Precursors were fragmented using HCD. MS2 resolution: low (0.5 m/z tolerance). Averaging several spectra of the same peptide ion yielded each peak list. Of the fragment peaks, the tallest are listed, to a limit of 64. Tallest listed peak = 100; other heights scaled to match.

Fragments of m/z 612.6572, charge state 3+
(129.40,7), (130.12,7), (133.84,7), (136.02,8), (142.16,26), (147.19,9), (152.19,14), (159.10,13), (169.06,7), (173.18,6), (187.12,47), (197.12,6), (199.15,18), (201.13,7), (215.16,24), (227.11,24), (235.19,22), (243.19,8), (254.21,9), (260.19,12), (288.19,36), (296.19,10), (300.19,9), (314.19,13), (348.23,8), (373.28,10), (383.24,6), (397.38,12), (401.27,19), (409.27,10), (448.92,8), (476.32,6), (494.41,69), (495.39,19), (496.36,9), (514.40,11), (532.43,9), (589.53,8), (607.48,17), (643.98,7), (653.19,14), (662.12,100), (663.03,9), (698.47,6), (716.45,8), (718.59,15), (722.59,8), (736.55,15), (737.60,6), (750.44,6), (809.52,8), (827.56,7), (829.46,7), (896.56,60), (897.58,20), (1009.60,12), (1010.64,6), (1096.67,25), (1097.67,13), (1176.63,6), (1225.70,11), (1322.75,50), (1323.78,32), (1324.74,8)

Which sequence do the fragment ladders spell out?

The precursor, m/z 612.6572 with charge state 3+, has neutral mass 1834.950 Da.

Reading the y ions from the C-terminus, with water plus a proton (19.018) as the start:
y1 147.19: +128.17 = K/Q
y2 260.19: +113.00 = L/I
y3 397.38: +137.19 = H
y4 494.41: +97.03 = P
y5 607.48: +113.07 = L/I
y6 736.55: +129.07 = E
y? 896.56: +160.01 = a gap (could be C + G, in either order)
y? 1009.60: +113.04 = L/I
y? 1096.67: +87.07 = S
y? 1225.70: +129.03 = E
y? 1322.75: +97.05 = P
The gap from the last y ion to the whole peptide (MH+) is 513.21, which corresponds to an unassigned stretch

b series (read from the N-terminus; start 1.007, a proton):
b2 215.16: +214.15 = a gap (could be D + V, or L/I + T, in either order)
b? 401.27: +186.11 = a gap (could be W, or A + D, or E + G, or S + V, in either order)
b? 514.40: +113.13 = L/I
b? 827.56: +313.16 = an unassigned stretch

Sequence with mass gaps: {214.15}{186.11}LPESL{160.01}ELPHL(K/Q). L is written for L/I.

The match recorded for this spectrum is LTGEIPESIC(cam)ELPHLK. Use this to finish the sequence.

The gap of 214.15 is LT, calculated 214.132.
The gap of 186.11 is GE, calculated 186.064.
The gap of 160.01 is C(cam), calculated 160.031.
Whole peptide: calculated 1834.950 Da, measured 1834.950.

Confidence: 99%
Matched peaks:
y1 +K: 147.19
y2 +L: 260.19
y3 +H: 397.38
y3^2: 199.15
y4 +P: 494.41
y5 +L: 607.48
y6 +E: 736.55
y7 +C(cam): 896.56
y7^2: 448.92
y8 +I: 1009.60
y9 +S: 1096.67
y10 +E: 1225.70
y10^3: 409.27
y11 +P: 1322.75
y11^2: 662.12
y12^2 +I: 718.59
b2 +LT: 215.16
b4 +GE: 401.27
b5 +I: 514.40
b8 +PES: 827.56
y1-NH3: 130.12
y2-NH3: 243.19
y4-H2O: 476.32
y5-H2O: 589.53
b2-H2O: 197.12
b3-H2O: 254.21
b4-H2O: 383.24
b7-H2O: 722.59
b8-H2O: 809.52
a2: 187.12
a4: 373.28
y4 M+1: 495.39
y6 M+1: 737.60
y7 M+1: 897.58
y8 M+1: 1010.64
y9 M+1: 1097.67
y11 M+1: 1323.78